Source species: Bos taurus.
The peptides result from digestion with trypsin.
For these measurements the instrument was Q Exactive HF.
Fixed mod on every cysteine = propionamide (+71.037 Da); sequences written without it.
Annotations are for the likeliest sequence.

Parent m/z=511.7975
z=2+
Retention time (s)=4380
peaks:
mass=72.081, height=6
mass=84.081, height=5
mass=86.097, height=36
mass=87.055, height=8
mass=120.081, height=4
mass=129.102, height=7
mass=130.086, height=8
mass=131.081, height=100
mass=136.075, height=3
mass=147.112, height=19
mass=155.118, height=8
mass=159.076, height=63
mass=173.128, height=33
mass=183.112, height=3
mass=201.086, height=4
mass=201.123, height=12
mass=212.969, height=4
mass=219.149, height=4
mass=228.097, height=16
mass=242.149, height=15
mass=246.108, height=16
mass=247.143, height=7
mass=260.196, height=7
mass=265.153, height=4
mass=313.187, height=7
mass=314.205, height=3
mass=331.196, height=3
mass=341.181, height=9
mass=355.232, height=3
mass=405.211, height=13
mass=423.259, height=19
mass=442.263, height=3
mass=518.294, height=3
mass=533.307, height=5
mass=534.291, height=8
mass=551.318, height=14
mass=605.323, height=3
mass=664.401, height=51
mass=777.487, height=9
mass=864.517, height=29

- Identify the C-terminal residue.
  Residue: lysine (K).

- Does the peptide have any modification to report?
  No.

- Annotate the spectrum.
  84.081 immonium K-NH3, 86.097 immonium L/I, 129.102 y1-H2O, 130.086 y1-NH3, 131.081 a2, 136.075 immonium Y, 147.112 y1, 159.076 b2, 173.128 SI-CO internal, 183.112 SI-H2O internal, 201.123 SI internal, 228.097 b3-H2O, 242.149 LQ internal, 246.108 b3, 260.196 y2, 314.205 SIL internal, 341.181 b4-H2O, 355.232 ILQ internal, 405.211 LQY internal, 423.259 y3, 442.263 SILQ internal, 518.294 ILQY internal, 533.307 y4-H2O, 534.291 y4-NH3, 551.318 y4, 664.401 y5, 777.487 y6, 864.517 y7

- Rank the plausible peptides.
  1. SASILQYLK | near certain, 99%

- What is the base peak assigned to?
  The m/z 131.081 peak is a2, meaning the first 2 residues (SA), charge 1+, minus CO.

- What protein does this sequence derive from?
  Coagulation factor IX (F9, P00741), residues 366 to 374.

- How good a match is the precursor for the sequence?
  The deviation from the calculated m/z of 511.7977 is -0.3 ppm.